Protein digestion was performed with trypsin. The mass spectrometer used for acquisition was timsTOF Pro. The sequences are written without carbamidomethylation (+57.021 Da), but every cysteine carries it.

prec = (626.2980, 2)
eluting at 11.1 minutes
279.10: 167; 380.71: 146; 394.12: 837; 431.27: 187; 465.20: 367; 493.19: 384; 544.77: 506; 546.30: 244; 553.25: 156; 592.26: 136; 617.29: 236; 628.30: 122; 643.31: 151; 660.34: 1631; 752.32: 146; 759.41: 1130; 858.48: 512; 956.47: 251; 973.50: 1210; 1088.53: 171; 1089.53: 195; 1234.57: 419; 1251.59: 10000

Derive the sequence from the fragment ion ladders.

Precursor m/z 626.2980, charge 2+, neutral mass 1250.581 Da.

The y series is read from the C-terminus and starts from water plus a proton (19.018):
y? 431.27: +412.25 = an unread stretch
y? 546.30: +115.03 = D
y? 660.34: +114.04 = N
y? 759.41: +99.07 = V
y? 858.48: +99.07 = V
y? 973.50: +115.02 = D
y? 1088.53: +115.03 = D
Step from the last y ion to MH+: 163.06 = Y

b ladder from the N-terminus, baseline proton = 1.007:
b? 394.12: +393.11 = an unread stretch
b? 493.19: +99.07 = V
b? 592.26: +99.07 = V

That gives YDDVVND<gap 412.25>; these steps do not settle the rest.

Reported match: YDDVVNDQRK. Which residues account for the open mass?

412.25 Da is QRK, whose residues add up to 412.255.
Calculated mass 1250.589 Da; observed 1250.581 Da.

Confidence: 99%
Ion assignments: {"1251.59": "precursor", "660.34": "y5", "973.50": "y8", "759.41": "y6", "394.12": "b3", "858.48": "y7", "544.77": "y9^2+", "493.19": "b4", "465.20": "a4", "956.47": "y8-NH3", "546.30": "y4", "617.29": "precursor-H2O^2+", "1089.53": "y9 iso1", "431.27": "y3", "1088.53": "y9", "553.25": "b9^2+", "643.31": "y5-NH3", "592.26": "b5"}